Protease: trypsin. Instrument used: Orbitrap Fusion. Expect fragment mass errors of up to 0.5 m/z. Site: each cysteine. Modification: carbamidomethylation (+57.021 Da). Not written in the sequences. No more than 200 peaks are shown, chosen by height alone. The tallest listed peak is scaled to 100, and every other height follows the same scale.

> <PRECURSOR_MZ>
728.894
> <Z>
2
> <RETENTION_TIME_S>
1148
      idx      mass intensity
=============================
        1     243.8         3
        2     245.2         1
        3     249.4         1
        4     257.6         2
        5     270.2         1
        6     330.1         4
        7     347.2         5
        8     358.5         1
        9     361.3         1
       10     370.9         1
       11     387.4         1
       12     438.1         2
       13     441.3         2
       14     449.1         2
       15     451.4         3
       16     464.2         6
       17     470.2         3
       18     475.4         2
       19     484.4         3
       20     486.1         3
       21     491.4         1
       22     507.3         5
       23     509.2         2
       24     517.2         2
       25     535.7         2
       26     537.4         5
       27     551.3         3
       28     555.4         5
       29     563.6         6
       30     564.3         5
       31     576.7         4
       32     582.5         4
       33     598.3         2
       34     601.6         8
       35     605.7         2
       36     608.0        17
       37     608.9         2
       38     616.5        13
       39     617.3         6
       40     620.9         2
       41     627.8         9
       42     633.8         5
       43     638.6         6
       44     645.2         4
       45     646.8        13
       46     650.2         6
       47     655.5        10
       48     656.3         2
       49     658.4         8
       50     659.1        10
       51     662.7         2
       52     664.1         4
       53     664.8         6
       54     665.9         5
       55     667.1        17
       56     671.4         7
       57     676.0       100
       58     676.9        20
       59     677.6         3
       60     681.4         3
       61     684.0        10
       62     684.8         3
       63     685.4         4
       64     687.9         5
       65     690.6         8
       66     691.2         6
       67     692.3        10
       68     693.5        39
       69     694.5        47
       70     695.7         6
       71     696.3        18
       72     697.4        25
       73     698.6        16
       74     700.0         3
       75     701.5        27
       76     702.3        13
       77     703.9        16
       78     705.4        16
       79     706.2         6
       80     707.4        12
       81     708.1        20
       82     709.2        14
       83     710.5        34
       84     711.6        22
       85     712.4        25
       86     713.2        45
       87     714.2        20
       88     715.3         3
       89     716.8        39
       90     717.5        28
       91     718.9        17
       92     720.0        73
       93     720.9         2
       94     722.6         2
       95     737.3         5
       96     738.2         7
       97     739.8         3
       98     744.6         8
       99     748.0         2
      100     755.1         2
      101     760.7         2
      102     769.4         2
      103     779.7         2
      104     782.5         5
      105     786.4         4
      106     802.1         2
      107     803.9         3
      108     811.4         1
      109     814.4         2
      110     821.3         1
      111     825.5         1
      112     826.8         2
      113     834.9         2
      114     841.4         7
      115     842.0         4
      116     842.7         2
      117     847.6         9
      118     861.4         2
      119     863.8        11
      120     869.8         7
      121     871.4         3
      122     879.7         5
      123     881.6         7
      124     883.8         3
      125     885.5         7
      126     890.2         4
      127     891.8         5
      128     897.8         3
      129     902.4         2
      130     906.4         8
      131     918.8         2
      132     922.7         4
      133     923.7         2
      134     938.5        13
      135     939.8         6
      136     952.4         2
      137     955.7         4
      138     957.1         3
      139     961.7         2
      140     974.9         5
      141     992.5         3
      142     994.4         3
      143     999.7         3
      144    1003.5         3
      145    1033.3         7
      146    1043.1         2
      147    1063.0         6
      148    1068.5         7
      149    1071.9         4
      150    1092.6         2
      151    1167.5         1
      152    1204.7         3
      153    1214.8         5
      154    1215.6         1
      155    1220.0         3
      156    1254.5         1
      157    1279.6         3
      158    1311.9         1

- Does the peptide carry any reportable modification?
  No, none.

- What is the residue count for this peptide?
  A total of 13 residues.

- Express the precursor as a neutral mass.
  With 1.00728 as the proton mass, (m/z − 1.00728) × 2 = 1455.773 Da.

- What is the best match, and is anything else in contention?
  {"EILYGHKPGDTVK": 0.99}

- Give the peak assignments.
  347.2  y3
616.5  y6
608.0  y11^2
713.2  b6
841.4  b7
598.3  y6-H2O
938.5  y9 or b8
720.0  precursor-H2O^2
617.3  y6 M+1
714.2  b6 M+1

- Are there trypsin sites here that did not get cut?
  Zero.